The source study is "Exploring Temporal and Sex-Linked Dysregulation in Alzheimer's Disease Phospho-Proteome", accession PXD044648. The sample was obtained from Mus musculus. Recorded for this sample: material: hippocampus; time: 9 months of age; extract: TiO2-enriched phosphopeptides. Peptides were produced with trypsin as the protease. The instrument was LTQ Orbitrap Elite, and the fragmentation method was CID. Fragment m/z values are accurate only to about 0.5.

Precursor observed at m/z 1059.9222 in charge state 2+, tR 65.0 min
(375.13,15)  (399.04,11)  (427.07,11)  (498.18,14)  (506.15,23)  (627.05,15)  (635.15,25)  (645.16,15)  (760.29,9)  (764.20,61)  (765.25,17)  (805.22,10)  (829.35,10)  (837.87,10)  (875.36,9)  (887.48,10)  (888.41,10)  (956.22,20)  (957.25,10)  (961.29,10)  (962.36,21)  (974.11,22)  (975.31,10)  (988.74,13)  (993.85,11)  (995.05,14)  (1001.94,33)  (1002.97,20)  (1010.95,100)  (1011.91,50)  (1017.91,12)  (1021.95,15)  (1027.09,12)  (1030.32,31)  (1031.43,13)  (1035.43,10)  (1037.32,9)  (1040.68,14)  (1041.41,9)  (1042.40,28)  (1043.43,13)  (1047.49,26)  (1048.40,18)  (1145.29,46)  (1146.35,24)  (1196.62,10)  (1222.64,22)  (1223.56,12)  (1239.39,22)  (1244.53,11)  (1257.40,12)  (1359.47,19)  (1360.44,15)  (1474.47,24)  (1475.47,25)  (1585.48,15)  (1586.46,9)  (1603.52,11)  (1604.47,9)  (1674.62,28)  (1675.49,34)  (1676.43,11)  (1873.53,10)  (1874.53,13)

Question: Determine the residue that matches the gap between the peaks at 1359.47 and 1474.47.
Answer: A difference of 115.00 is observed; it matches aspartate (D), residue mass 115.03.

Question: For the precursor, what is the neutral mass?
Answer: It is 2117.830 Da, since (m/z − 1.00728) × 2 gives that value.

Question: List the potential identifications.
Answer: ETDVAEDDVDS(+79.97)VEEMEVK
How sure: very high

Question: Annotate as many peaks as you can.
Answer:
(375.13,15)[y3]  (399.04,11)[unassigned]  (427.07,11)[b4-H2O]  (498.18,14)[b5-H2O]  (506.15,23)[y4]  (627.05,15)[unassigned]  (635.15,25)[y5]  (645.16,15)[b6]  (760.29,9)[b7]  (764.20,61)[y6]  (765.25,17)[y6 isotope]  (805.22,10)[unassigned]  (829.35,10)[unassigned]  (837.87,10)[y14++]  (875.36,9)[b8]  (887.48,10)[y15++]  (888.41,10)[unassigned]  (956.22,20)[b9-H2O]  (957.25,10)[b9-H2O isotope]  (961.29,10)[unassigned]  (962.36,21)[unassigned]  (974.11,22)[unassigned]  (975.31,10)[unassigned]  (988.74,13)[unassigned]  (993.85,11)[unassigned]  (995.05,14)[unassigned]  (1001.94,33)[unassigned]  (1002.97,20)[unassigned]  (1010.95,100)[precursor-H3PO4++]  (1011.91,50)[unassigned]  (1017.91,12)[unassigned]  (1021.95,15)[unassigned]  (1027.09,12)[unassigned]  (1030.32,31)[y8]  (1031.43,13)[y8 isotope]  (1035.43,10)[unassigned]  (1037.32,9)[unassigned]  (1040.68,14)[unassigned]  (1041.41,9)[unassigned]  (1042.40,28)[unassigned]  (1043.43,13)[unassigned]  (1047.49,26)[y9-H3PO4]  (1048.40,18)[y9-H3PO4 isotope]  (1145.29,46)[y9]  (1146.35,24)[unassigned]  (1196.62,10)[unassigned]  (1222.64,22)[unassigned]  (1223.56,12)[unassigned]  (1239.39,22)[unassigned]  (1244.53,11)[y10]  (1257.40,12)[b12-H3PO4]  (1359.47,19)[y11]  (1360.44,15)[y11 isotope]  (1474.47,24)[y12]  (1475.47,25)[y12 isotope]  (1585.48,15)[y13-H2O or a14]  (1586.46,9)[unassigned]  (1603.52,11)[y13]  (1604.47,9)[y13 isotope]  (1674.62,28)[y14]  (1675.49,34)[y15-H3PO4]  (1676.43,11)[y15-H3PO4 isotope]  (1873.53,10)[b16]  (1874.53,13)[b16 isotope]